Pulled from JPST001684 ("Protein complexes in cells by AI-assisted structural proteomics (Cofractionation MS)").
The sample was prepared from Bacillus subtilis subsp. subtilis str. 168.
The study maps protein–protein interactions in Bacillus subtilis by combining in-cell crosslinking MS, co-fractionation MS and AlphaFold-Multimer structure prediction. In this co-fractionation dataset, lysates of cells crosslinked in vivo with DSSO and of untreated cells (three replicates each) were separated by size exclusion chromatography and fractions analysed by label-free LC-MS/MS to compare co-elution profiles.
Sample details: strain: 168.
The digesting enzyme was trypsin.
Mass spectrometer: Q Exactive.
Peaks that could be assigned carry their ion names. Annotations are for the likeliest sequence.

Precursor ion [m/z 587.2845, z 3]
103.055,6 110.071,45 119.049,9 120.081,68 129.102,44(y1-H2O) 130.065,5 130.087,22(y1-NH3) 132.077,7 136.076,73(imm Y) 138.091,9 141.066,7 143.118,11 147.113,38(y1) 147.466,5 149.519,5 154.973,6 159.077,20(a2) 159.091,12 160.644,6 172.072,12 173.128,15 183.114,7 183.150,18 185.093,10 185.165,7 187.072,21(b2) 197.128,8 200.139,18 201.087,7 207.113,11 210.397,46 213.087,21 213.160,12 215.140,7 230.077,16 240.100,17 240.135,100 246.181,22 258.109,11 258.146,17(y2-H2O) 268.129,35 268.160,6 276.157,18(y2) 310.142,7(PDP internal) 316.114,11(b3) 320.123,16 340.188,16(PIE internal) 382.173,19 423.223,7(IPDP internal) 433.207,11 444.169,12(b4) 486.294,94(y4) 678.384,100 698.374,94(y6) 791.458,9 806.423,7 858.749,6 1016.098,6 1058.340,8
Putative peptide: DAEQYLDNIPDPIEK - 99%
Chemical formula: C77H118N18O29; Theoretical neutral mass: 1758.8312 Da; Precursor error: +0.3 ppm; Share of listed intensity explained: 39%; Bond coverage: 7 of 14; From protein: Regulatory protein RapG (rapG, O32294); Protein positions: 113-127; Order taken from the database: D1-A2, Y5-I9, P10-D11, P12-I13